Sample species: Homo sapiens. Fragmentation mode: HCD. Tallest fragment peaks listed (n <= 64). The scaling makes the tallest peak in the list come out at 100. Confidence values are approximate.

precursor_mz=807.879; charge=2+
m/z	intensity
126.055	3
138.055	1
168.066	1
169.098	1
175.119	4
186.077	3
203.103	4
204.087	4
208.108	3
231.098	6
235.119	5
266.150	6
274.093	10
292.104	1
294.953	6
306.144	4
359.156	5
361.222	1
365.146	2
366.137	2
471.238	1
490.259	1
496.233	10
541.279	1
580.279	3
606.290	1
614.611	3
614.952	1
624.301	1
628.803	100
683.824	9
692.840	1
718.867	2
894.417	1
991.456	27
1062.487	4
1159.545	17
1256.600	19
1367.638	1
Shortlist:
1) TEQPPAPGSMEESVR - confident, 99%
Modified residues: none
Calculated mass: 1613.7355 Da
Intensity explained: 80%
From protein: Carbohydrate sulfotransferase 12 (CHST12, Q9NRB3)
Location: 88-102
Organism: Homo sapiens
Precursor neutral mass: 1613.743 Da
Peak annotations:
- y12++, 628.803
- y9, 991.456
- y12, 1256.600
- y11, 1159.545
- y9++, 496.233
- y13-H2O++, 683.824
- b2, 231.098
- int. PPA, 266.150
- b3, 359.156
- y10, 1062.487
- a2, 203.103
- y1, 175.119
- y11++, 580.279
- y13-NH3, 1367.638
- y3, 361.222
- y13++, 692.840
- y4, 490.259
- b6, 624.301
- int. PA, 169.098
- b6-H2O, 606.290